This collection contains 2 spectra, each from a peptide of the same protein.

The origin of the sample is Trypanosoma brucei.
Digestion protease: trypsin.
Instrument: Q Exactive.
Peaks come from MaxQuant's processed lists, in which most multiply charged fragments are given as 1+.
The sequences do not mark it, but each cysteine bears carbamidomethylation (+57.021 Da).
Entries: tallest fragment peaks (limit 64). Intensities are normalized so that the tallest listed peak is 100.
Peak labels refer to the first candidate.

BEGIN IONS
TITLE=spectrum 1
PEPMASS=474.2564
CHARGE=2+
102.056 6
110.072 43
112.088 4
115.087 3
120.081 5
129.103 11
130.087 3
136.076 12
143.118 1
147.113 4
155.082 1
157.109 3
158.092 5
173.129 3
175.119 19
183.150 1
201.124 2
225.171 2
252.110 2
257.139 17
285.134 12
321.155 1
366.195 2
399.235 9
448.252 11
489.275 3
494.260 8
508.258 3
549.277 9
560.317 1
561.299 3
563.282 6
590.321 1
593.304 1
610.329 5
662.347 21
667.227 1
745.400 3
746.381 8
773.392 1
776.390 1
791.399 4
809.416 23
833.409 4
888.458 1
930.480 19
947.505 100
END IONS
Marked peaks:
y1: 175.119
y4: 549.277
y6: 791.399
b3: 399.235
b5: 610.329
b6: 773.392
y1-H2O: 157.109
y1-NH3: 158.092
y2-NH3: 321.155
b5-NH3: 593.304
a6: 745.400
p: 947.505
immonium E: 102.056
immonium R-NH3: 112.088
immonium Y: 136.076
Sequences that fit:
* RIEPNYR	strong, 95%

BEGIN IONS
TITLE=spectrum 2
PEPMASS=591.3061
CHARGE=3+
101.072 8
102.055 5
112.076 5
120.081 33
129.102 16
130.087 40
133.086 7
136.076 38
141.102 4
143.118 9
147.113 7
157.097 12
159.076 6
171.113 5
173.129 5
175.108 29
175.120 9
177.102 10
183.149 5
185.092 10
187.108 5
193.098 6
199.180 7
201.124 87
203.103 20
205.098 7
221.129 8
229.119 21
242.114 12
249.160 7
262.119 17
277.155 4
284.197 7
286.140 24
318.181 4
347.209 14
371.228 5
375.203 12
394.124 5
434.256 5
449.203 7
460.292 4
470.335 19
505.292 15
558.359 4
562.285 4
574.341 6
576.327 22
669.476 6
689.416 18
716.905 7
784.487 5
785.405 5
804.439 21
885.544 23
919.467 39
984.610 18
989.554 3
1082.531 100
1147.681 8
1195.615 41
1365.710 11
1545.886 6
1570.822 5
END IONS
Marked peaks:
y1: 175.120
y3: 434.256
y4: 505.292
y5: 576.327
y6: 689.416
y7: 804.439
y8: 919.467
y9: 1082.531
y10: 1195.615
y12: 1365.710
y14^2: 785.405
b2: 203.103
b2-H2O: 185.092
b3-H2O: 242.114
a2: 175.108
internal-GL-CO: 143.118
internal-TG: 159.076
internal-GL: 171.113
internal-GF-CO: 177.102
internal-DL-CO: 201.124
internal-GF: 205.098
internal-DL: 229.119
internal-IY-CO: 249.160
internal-GFG: 262.119
internal-IY: 277.155
internal-GLI: 284.197
internal-FGL: 318.181
internal-GFGL: 375.203
internal-YDD: 394.124
immonium F: 120.081
immonium Y: 136.076
Sequences that fit:
* TTGFGLIYDDLAAMKR	very strong, 99%

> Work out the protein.
40S ribosomal protein S24 (Tb10.6k15.3340, Q38AM9).

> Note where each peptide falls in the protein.
TTGFGLIYDDLAAMKR (76-91), RIEPNYR (91-97).

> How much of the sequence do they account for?
16% of the sequence (22 out of 137 residues).